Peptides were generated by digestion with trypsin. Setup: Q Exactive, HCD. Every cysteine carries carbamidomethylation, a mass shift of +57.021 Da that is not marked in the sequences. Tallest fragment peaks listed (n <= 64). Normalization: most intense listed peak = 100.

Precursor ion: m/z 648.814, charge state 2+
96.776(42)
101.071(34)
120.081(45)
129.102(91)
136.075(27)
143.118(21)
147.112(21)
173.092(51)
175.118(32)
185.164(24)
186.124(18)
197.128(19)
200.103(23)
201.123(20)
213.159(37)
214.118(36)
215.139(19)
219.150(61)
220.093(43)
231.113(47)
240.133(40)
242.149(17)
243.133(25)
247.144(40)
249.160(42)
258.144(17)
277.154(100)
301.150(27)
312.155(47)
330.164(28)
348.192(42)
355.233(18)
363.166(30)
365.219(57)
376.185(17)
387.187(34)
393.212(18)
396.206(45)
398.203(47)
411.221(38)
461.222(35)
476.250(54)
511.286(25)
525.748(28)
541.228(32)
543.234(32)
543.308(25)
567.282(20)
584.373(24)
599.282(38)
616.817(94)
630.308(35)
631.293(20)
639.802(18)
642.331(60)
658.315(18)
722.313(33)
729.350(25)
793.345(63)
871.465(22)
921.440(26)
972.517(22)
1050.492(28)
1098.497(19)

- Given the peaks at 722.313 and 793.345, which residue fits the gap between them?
  Here the gap is 71.032, a match for alanine (A) with its residue mass of 71.037.

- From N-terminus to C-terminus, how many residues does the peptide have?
  Number of residues: 11.

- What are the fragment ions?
  175.118 y1
722.313 y6
793.345 y7
921.440 y8
461.222 y8++
1050.492 y9
525.748 y9++
599.282 y10++
247.144 b2
376.185 b3
658.315 y6-CH4SO
729.350 y7-CH4SO
567.282 y10-CH4SO++
219.150 a2
348.192 a3
616.817 p-CH4SO++
639.802 p-H2O++
476.250 int FEKA
120.081 imm(F)

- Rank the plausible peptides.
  {"VFEKAEEM(ox)AAR": "high, 99%"}

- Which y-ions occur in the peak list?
  y1, y6, y7, y8, y9 and y10.

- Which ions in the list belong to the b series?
  b2 and b3.

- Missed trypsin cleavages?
  Missed cleavage count: 1; located after K4.

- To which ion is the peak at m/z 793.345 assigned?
  m/z 793.345 is assigned as y7, that is, the last 7 residues (AEEMAAR), charge 1+.